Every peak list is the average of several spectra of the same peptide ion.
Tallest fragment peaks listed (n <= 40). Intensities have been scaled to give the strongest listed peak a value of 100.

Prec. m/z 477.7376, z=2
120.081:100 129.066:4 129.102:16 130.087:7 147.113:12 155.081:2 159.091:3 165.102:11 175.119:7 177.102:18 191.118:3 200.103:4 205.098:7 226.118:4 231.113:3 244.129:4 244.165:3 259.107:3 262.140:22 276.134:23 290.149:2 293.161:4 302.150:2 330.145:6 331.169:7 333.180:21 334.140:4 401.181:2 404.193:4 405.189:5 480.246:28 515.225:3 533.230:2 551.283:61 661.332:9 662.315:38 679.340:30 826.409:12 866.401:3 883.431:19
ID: AGFQAFADK (prob. 0.99)
Elemental formula: C44H63N11O13
Explained intensity: 88%
Bonds covered: 8 of 8
Protein: Elongation factor Ts (tsf, P0A6P1)
Taxon: Escherichia coli
Order not fixed by the main ion series: none
Interpreted peaks:
| m/z | ion |
|---|---|
| 120.081 | Imm-F |
| 129.066 | b2+ |
| 129.102 | y1-H2O+ |
| 130.087 | y1-NH3+ |
| 147.113 | y1+ |
| 177.102 | GF-CO internal |
| 200.103 | QA internal |
| 205.098 | GF internal |
| 244.129 | y2-H2O+ |
| 262.140 | y2+ |
| 276.134 | b3+ |
| 290.149 | AFA internal |
| 331.169 | y6-H2O++ |
| 333.180 | y3+ |
| 334.140 | FAD internal |
| 404.193 | b4+ |
| 480.246 | y4+ |
| 551.283 | y5+ |
| 661.332 | y6-H2O+ |
| 662.315 | y6-NH3+ |
| 679.340 | y6+ |
| 826.409 | y7+ |
| 866.401 | y8-NH3+ |
| 883.431 | y8+ |

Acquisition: Sample from Escherichia coli. Fragmented by HCD.